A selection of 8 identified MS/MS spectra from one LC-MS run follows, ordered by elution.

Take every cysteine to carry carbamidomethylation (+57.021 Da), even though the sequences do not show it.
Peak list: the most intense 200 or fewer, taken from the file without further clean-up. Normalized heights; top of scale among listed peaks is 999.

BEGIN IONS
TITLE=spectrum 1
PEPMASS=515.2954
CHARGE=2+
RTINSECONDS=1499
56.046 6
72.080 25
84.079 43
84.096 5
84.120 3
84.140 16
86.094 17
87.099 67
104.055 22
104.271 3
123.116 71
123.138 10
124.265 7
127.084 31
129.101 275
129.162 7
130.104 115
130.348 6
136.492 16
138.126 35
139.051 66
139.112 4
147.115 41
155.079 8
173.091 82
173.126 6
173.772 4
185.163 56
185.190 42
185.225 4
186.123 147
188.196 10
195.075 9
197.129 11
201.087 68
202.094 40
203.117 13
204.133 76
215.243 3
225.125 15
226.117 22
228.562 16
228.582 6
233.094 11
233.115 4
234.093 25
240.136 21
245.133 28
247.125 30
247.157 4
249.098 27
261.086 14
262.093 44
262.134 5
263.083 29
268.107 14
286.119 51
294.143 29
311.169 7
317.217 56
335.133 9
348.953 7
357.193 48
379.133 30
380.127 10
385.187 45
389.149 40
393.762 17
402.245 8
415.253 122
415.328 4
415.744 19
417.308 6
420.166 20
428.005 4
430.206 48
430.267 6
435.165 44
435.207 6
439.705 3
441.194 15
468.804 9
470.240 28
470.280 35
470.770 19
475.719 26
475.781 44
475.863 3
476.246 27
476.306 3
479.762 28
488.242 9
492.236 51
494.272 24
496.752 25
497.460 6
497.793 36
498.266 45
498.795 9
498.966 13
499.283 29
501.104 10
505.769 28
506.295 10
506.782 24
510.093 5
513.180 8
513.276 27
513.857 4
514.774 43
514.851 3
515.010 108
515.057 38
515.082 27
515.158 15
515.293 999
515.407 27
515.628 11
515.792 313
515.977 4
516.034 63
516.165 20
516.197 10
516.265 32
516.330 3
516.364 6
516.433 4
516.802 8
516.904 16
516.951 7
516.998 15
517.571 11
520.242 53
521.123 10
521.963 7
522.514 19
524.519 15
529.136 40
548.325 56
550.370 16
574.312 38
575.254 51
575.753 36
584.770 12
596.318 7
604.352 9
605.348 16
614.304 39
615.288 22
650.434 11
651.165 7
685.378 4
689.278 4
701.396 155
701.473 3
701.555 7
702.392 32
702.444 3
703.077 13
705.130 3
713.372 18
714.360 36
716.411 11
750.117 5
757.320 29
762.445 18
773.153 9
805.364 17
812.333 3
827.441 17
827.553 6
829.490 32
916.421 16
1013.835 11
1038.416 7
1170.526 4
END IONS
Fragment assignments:
147.115  y1
204.133  y2
317.217  y3
604.352  y6
701.396  y7
829.490  y8
415.253  y8 2+
201.087  b2
614.304  b6
713.372  b7
129.101  y1-H2O
186.123  y2-H2O
470.770  y9-H2O 2+
311.169  b3-H2O
173.091  a2
506.295  prec-H2O 2+
506.782  prec-NH3 2+
515.293  prec 2+
385.187  internal PGMV
72.080  imm. V
86.094  imm. L/I
104.055  imm. M
515.792  prec 2+ isotope
Candidate sequences:
- AEKPGMVIGK	probable
Calculated monoisotopic mass: 1028.5689 Da

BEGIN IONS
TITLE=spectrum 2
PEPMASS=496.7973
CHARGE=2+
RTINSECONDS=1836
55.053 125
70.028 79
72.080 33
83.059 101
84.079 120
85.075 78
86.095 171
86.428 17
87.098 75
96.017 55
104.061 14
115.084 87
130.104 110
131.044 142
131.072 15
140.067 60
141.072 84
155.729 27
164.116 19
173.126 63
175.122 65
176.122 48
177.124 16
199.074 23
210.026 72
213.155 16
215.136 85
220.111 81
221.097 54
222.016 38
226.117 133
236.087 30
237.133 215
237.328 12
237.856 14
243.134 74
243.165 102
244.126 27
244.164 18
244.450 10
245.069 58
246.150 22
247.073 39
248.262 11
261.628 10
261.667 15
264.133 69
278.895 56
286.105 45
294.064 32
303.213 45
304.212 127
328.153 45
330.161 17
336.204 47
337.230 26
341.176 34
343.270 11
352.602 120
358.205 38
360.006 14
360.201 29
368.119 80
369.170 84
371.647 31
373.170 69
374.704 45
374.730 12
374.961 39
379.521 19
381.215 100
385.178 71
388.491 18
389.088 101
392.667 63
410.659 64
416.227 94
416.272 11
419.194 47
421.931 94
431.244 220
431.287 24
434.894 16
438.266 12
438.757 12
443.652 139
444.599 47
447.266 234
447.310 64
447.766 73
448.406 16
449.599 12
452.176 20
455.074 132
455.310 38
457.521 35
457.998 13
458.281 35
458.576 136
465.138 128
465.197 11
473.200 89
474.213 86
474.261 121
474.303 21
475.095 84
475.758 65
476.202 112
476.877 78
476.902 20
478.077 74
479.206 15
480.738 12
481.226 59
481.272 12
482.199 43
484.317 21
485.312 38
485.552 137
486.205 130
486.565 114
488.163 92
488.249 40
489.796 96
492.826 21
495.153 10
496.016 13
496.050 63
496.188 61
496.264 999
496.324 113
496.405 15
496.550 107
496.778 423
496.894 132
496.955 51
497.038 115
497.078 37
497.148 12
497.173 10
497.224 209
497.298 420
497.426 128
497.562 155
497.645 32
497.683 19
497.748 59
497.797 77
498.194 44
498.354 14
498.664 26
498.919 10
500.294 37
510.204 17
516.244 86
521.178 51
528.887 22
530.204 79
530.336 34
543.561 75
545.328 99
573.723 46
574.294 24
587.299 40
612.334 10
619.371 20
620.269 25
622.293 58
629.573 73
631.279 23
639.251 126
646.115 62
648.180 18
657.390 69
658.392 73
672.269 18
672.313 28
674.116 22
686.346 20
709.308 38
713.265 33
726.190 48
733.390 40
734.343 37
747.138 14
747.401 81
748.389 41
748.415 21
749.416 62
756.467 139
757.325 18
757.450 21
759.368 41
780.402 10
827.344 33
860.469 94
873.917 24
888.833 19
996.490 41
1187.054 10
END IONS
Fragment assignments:
244.164  y2
358.205  y3
657.390  y6
756.467  y7
447.266  y8 2+
237.133  b2
336.204  b3
749.416  b7
341.176  y3-NH3
438.757  y8-NH3 2+
72.080  imm. V
84.079  imm. K-NH3
86.095  imm. L/I
447.766  y8 2+ isotope
Candidate sequences:
- VHVISVNPK	probable
Calculated monoisotopic mass: 991.5815 Da

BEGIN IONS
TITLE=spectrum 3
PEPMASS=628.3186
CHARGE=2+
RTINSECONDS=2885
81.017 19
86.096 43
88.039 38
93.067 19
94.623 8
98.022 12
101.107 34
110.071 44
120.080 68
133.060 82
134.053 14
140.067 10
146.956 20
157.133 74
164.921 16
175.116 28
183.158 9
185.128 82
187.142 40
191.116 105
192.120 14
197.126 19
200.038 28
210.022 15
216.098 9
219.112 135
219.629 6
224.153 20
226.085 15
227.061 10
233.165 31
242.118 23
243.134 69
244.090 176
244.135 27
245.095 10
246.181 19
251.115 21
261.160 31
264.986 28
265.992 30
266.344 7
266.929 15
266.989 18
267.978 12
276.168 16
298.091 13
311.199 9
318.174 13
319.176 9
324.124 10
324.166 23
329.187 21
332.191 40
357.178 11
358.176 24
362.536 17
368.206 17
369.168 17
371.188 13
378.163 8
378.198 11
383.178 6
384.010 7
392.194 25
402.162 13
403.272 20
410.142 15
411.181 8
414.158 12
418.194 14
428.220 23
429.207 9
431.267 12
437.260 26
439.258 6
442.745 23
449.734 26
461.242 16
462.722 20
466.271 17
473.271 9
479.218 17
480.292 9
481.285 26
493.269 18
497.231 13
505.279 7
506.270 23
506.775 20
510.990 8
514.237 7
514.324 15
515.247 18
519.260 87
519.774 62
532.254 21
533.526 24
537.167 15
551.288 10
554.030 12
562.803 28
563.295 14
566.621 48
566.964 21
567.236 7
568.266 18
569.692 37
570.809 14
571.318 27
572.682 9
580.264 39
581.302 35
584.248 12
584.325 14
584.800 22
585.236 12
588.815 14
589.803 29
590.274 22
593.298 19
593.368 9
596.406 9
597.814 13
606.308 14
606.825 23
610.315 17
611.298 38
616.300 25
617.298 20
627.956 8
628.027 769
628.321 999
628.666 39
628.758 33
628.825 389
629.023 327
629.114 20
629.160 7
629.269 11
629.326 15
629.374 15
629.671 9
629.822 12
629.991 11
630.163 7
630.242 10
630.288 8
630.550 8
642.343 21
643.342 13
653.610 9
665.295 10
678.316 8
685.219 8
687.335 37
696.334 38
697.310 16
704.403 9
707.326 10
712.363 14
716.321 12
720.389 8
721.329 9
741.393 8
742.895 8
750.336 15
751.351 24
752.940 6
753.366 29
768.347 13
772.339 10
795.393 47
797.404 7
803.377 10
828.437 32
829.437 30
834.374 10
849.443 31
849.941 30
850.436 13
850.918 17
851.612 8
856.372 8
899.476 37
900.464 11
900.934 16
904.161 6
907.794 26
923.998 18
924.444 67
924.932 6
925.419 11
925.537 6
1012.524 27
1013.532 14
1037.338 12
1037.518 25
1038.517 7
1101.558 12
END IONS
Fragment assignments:
175.116  y1
466.271  y3
581.302  y4
696.334  y5
795.393  y6
924.444  y7
462.722  y7 2+
1037.518  y8
519.260  y8 2+
219.112  b2
332.191  b3
461.242  b4
563.295  y4-H2O
678.316  y5-H2O
772.339  b7-H2O
532.254  b9-H2O 2+
191.116  a2
86.096  imm. L/I
88.039  imm. D
101.107  imm. K
120.080  imm. F
192.120  a2 isotope
1038.517  y8 isotope
Candidate sequences:
- AFLEVDDYKR	secure
Calculated monoisotopic mass: 1254.6245 Da

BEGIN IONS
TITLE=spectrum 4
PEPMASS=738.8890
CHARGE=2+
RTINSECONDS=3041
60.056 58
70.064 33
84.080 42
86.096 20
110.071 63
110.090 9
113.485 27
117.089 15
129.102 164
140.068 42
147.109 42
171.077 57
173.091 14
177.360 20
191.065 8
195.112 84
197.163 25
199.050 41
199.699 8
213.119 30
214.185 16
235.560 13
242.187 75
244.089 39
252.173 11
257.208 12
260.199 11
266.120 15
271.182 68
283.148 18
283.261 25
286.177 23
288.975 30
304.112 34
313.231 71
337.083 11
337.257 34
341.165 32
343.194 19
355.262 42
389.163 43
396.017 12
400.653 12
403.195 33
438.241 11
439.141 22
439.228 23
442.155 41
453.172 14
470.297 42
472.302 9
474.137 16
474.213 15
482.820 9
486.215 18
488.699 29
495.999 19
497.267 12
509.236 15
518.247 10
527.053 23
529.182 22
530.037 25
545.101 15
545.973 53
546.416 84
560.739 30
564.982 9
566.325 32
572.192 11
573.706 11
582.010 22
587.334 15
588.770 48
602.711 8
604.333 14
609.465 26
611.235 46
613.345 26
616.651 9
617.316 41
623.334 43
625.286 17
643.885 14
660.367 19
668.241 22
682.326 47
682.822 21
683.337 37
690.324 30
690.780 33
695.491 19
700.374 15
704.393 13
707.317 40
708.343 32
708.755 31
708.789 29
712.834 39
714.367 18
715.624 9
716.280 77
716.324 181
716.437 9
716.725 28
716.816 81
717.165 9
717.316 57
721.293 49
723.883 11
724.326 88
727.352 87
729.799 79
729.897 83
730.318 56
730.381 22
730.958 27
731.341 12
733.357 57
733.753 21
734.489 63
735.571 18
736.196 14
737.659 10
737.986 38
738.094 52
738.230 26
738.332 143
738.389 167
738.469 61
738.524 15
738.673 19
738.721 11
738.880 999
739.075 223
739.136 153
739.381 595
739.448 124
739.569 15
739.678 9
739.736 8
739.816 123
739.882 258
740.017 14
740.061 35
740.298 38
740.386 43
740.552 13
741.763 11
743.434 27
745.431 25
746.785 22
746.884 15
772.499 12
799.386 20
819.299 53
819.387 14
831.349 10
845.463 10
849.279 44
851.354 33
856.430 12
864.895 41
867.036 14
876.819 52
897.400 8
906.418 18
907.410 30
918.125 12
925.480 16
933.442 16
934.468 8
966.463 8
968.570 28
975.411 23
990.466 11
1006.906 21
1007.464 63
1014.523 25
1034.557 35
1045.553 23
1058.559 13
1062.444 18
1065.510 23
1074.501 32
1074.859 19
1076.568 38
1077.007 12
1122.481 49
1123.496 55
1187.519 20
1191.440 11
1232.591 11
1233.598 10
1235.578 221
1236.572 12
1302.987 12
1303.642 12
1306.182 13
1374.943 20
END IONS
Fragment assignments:
518.247  y4
819.387  y7
906.418  y8
1007.464  y9
1122.481  y10
1235.578  y11
682.326  y12 2+
242.187  b2
470.297  b4
337.257  b3-H2O
730.381  prec-NH3 2+
738.880  prec 2+
84.080  imm. K-NH3
86.096  imm. L/I
682.822  y12 2+ isotope
739.381  prec 2+ isotope
1236.572  y11 isotope
Candidate sequences:
- LKLDTSSVDDIDR	probable
Calculated monoisotopic mass: 1475.7468 Da

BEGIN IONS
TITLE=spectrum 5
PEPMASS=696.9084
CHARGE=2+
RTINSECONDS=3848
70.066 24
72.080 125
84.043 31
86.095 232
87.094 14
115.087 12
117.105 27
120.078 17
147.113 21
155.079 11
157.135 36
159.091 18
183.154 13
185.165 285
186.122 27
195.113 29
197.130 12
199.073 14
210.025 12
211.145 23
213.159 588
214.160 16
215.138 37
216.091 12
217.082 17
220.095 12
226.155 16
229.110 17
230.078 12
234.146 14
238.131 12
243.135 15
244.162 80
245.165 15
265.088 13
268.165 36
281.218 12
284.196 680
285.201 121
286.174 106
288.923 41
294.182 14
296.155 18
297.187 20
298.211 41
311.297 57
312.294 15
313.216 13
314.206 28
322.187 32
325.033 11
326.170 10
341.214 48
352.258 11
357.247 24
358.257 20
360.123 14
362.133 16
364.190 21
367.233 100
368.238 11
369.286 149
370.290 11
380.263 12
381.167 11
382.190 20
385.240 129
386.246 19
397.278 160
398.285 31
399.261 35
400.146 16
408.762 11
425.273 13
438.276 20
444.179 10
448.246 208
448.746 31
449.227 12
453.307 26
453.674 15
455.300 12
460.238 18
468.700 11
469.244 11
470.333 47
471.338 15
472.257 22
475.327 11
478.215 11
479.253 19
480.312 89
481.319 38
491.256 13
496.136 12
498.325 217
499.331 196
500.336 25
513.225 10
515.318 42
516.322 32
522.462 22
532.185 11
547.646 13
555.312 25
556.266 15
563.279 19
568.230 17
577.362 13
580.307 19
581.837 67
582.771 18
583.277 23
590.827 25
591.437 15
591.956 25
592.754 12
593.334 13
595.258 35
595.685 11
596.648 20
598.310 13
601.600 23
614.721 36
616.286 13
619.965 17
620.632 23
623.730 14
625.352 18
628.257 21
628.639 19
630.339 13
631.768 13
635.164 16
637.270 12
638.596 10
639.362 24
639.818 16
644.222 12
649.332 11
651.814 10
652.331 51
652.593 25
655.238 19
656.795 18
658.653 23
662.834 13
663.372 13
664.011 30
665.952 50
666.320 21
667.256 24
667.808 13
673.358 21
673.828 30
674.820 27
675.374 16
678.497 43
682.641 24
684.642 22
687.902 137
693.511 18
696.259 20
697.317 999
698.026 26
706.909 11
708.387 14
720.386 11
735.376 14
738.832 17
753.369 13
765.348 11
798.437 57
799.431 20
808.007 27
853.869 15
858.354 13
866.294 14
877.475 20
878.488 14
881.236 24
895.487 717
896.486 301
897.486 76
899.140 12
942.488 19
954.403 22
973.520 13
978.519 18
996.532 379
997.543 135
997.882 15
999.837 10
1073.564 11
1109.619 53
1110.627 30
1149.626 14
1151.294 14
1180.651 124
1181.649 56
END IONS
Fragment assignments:
147.113  y1
244.162  y2
357.247  y3
515.318  y5
630.339  y6
798.437  y8
895.487  y9
448.246  y9 2+
996.532  y10
1109.619  y11
555.312  y11 2+
1180.651  y12
590.827  y12 2+
213.159  b2
284.196  b3
397.278  b4
498.325  b5
226.155  y2-H2O
877.475  y9-H2O
978.519  y10-H2O
480.312  b5-H2O
577.362  b6-H2O
185.165  a2
369.286  a4
470.333  a5
687.902  prec-H2O 2+
195.113  internal PP
197.130  internal IT-H2O
211.145  internal LP
215.138  internal IT
268.165  internal AIT-H2O
286.174  internal AIT
298.211  internal IAI
399.261  internal IAIT
70.066  imm. P
72.080  imm. V
86.095  imm. L/I
214.160  b2 isotope
245.165  y2 isotope
285.201  b3 isotope
370.290  a4 isotope
448.746  y9 2+ isotope
471.338  a5 isotope
481.319  b5-H2O isotope
896.486  y9 isotope
897.486  y9 2nd isotope
997.543  y10 isotope
1110.627  y11 isotope
1181.649  y12 isotope
Candidate sequences:
- VIAITPPADGTLPK	secure
Calculated monoisotopic mass: 1391.8024 Da

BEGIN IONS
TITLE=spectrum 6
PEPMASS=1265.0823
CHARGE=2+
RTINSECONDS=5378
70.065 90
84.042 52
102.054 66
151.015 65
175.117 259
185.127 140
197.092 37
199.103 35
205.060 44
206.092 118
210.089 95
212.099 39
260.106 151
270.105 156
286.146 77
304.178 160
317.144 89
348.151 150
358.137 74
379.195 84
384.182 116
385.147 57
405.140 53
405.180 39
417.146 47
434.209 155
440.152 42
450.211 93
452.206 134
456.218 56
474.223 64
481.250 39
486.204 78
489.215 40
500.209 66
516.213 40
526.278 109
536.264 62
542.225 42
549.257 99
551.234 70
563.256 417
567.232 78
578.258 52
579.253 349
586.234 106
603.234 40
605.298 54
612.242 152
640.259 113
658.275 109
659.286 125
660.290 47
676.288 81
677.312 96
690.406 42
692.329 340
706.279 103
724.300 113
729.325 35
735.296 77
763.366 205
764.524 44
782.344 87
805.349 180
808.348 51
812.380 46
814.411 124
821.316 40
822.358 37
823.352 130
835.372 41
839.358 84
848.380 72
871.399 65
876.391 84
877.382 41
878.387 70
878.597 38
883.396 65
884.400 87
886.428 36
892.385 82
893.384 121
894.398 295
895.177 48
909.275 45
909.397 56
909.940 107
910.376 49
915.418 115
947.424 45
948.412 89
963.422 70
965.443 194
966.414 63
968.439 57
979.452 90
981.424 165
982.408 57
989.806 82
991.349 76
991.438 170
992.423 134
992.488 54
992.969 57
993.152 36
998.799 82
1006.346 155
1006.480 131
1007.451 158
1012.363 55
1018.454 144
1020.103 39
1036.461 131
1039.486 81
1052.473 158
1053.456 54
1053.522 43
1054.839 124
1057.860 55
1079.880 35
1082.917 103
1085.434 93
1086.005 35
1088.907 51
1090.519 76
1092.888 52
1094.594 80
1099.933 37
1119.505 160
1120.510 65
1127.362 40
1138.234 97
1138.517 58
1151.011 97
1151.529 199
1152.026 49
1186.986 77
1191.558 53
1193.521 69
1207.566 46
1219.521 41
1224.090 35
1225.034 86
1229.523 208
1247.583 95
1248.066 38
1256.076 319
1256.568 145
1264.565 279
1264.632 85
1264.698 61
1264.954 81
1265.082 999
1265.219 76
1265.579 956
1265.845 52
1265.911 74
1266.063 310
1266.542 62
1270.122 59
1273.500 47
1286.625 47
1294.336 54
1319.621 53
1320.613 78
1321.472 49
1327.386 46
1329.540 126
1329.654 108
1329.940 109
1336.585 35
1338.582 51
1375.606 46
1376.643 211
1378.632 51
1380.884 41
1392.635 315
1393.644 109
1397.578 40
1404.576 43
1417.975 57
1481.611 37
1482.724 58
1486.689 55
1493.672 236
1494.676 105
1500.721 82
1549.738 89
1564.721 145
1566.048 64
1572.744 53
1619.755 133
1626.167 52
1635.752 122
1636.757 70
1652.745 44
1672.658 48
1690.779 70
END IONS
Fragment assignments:
175.117  y1
450.211  y3
579.253  y4
692.329  y5
763.366  y6
878.387  y7
1007.451  y8
1207.566  y10
1392.635  y12
1493.672  y13
1564.721  y14
1635.752  y15
1006.480  y19 2+
1151.011  y22 2+
676.288  b7
823.352  b8
894.398  b9
965.443  b10
1036.461  b11
286.146  y2-NH3
1375.606  y12-NH3
1500.721  y14-CH4SO
1191.558  y23-H2O 2+
500.209  b5-H2O
658.275  b7-H2O
805.349  b8-H2O
876.391  b9-H2O
947.424  b10-H2O
1018.454  b11-H2O
1119.505  b12-H2O
102.054  a1
1256.076  prec-H2O 2+
317.144  internal GTSA
405.140  internal EM(+15.99)Q
1120.510  b12-H2O isotope
1256.568  prec-H2O 2+ isotope
1393.644  y12 isotope
1494.676  y13 isotope
1636.757  y15 isotope
Candidate sequences:
- EVMGTSAFAAATGQTVEDALEM(+15.99)QR	secure
Calculated monoisotopic mass: 2528.1523 Da

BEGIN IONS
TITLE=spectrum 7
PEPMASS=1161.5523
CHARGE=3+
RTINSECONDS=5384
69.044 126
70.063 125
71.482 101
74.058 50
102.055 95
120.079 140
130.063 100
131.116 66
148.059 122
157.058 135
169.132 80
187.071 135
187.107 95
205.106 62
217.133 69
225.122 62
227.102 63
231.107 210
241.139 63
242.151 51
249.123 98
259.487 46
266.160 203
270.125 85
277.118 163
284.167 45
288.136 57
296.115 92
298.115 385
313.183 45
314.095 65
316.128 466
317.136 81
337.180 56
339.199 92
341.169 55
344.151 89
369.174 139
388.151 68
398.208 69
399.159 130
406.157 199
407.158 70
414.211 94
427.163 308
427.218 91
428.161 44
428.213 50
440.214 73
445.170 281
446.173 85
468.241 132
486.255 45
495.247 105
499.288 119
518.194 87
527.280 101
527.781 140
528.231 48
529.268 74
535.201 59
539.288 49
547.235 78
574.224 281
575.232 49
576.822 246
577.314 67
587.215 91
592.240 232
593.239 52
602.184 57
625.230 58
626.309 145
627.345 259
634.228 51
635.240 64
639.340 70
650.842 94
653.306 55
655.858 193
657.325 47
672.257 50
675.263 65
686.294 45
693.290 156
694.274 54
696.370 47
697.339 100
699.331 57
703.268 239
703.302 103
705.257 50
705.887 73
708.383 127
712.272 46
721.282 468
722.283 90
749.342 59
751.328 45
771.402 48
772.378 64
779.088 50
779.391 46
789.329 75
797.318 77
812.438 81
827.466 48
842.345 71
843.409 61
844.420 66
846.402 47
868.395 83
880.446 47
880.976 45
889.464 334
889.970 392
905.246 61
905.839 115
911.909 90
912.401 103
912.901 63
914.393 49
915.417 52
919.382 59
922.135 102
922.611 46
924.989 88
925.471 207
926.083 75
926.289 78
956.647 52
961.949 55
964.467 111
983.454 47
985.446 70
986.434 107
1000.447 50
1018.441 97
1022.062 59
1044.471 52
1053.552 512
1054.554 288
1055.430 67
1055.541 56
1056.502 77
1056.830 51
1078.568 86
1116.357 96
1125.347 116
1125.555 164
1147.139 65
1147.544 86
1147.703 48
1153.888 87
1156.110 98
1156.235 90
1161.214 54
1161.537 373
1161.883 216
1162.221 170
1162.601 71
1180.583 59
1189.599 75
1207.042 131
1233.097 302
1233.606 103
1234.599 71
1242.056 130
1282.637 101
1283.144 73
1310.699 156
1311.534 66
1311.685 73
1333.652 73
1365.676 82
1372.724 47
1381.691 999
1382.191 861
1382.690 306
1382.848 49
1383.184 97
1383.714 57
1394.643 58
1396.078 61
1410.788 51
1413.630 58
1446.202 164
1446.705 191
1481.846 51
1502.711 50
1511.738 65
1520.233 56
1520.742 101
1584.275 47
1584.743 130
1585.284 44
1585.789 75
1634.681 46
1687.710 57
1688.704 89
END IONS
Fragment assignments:
284.167  y2
627.345  y5
827.466  y7
1053.552  y9
527.280  y9 2+
576.822  y10 2+
1310.699  y12
655.858  y12 2+
812.438  y15 2+
889.464  y17 2+
924.989  y18 2+
1189.599  y23 2+
1233.097  y24 2+
1282.637  y25 2+
1381.691  y27 2+
1446.202  y28 2+
1584.275  y30 2+
316.128  b2
445.170  b3
592.240  b4
721.282  b5
919.382  b7
1018.441  b8
1634.681  b14
266.160  y2-H2O
696.370  y13-H2O 2+
880.446  y17-H2O 2+
1180.583  y23-H2O 2+
298.115  b2-H2O
427.163  b3-H2O
574.224  b4-H2O
703.268  b5-H2O
1000.447  b8-H2O
1687.710  b15-H2O
102.055  a1
288.136  a2
693.290  a5
187.071  internal EG
187.107  internal VS
227.102  internal EP
249.123  internal EF-CO
277.118  internal EF
369.174  internal PGDV
388.151  internal EFE-H2O
406.157  internal EFE
427.218  internal EPTV
468.241  internal PGDVV
70.063  imm. P
120.079  imm. F
407.158  internal EFE isotope
446.173  b3 isotope
575.232  b4-H2O isotope
593.239  b4 isotope
722.283  b5 isotope
889.970  y17 2+ isotope
1054.554  y9 isotope
1233.606  y24 2+ isotope
1283.144  y25 2+ isotope
1382.191  y27 2+ isotope
1382.690  y27 2+ 2nd isotope
1383.184  y27 2+ 3rd isotope
1446.705  y28 2+ isotope
1688.704  b15-H2O isotope
Candidate sequences:
- EWEFEPTVSEGDEVAPGDVVGTVPETVTIEHK	probable
Calculated monoisotopic mass: 3481.6413 Da

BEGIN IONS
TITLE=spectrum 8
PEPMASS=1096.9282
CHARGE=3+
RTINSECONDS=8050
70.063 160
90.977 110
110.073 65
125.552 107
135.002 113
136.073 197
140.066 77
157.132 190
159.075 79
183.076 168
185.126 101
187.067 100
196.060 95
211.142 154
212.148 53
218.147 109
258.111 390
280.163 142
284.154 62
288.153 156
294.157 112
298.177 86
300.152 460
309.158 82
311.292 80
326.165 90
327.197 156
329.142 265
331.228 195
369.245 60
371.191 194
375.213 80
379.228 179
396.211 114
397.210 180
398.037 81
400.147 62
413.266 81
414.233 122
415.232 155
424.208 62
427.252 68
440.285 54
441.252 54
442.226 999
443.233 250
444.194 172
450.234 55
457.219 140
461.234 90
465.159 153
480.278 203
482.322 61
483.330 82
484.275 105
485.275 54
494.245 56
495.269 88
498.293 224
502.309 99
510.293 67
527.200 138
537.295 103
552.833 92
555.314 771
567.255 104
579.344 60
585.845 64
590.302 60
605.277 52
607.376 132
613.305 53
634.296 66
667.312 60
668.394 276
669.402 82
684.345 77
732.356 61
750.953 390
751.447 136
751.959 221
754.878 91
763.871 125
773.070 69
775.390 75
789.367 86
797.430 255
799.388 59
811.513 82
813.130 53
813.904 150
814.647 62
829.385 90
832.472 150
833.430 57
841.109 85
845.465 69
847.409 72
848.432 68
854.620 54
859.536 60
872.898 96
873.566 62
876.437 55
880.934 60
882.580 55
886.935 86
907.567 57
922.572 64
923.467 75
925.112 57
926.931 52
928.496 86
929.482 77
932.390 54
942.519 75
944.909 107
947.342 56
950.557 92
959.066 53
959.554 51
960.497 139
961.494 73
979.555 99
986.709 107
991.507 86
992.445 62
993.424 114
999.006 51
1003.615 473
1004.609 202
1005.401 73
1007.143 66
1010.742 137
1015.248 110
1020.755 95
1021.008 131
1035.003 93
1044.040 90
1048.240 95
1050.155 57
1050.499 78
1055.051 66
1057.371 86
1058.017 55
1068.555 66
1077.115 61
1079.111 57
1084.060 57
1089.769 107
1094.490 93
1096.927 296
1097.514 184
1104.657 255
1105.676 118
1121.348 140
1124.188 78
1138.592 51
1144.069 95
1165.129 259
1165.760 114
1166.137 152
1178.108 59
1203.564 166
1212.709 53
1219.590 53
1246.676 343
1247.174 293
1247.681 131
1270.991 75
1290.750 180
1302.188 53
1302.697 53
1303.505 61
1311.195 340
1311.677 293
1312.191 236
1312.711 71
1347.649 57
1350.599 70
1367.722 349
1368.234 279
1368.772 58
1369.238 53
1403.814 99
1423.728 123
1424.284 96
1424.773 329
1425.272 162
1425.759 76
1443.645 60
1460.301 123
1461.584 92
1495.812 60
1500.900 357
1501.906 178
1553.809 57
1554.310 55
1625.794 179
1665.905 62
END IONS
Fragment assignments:
218.147  y2
331.228  y3
607.376  y5
1003.615  y9
502.309  y9 2+
1104.657  y10
552.833  y10 2+
1290.750  y12
1403.814  y13
1500.900  y14
750.953  y14 2+
832.472  y15 2+
950.557  y17 2+
1079.111  y20 2+
1165.129  y22 2+
1246.676  y23 2+
1311.195  y24 2+
1367.722  y25 2+
1424.284  y26 2+
185.126  b2
300.152  b3
371.191  b4
442.226  b5
555.314  b6
668.394  b7
797.430  b8
960.497  b9
1219.590  b12
763.871  b15 2+
1625.794  b16
1302.188  y24-H2O 2+
424.208  b5-H2O
537.295  b6-H2O
754.878  b15-H2O 2+
1084.060  b21-H2O 2+
157.132  a2
414.233  a5
1096.927  prec 3+
211.142  internal PL
288.153  internal SVT
369.245  internal AALL
427.252  internal ALLE
457.219  internal GHVY
461.234  internal YPLS
465.159  internal EYGD
70.063  imm. P
110.073  imm. H
136.073  imm. Y
212.148  internal PL isotope
443.233  b5 isotope
669.402  b7 isotope
961.494  b9 isotope
1247.174  y23 2+ isotope
1247.681  y23 2+ 2nd isotope
1302.697  y24-H2O 2+ isotope
1368.234  y25 2+ isotope
1501.906  y14 isotope
Candidate sequences:
- ALDAALLEYGDSLGHVYPLSVTPIVSYILAK	secure
Calculated monoisotopic mass: 3287.7693 Da

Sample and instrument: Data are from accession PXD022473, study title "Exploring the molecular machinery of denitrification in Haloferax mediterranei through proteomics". The sample was obtained from Haloferax mediterranei ATCC 33500. Experimental condition: strain: R-4 (ATCC 33500); material: membrane fraction (detergent micelles); genotype: wild type; treatment: anaerobic with 50 mM nitrate (denitrifying); time: 6 days anaerobic incubation; medium: 20% salt water with 0.5% yeast extract; extract: Triton X-100 solubilised membrane proteins; method: reversed-phase peptide LC, positive ESI QTOF, Auto MS/MS. Enzyme: trypsin. Fragment ions were generated by CID.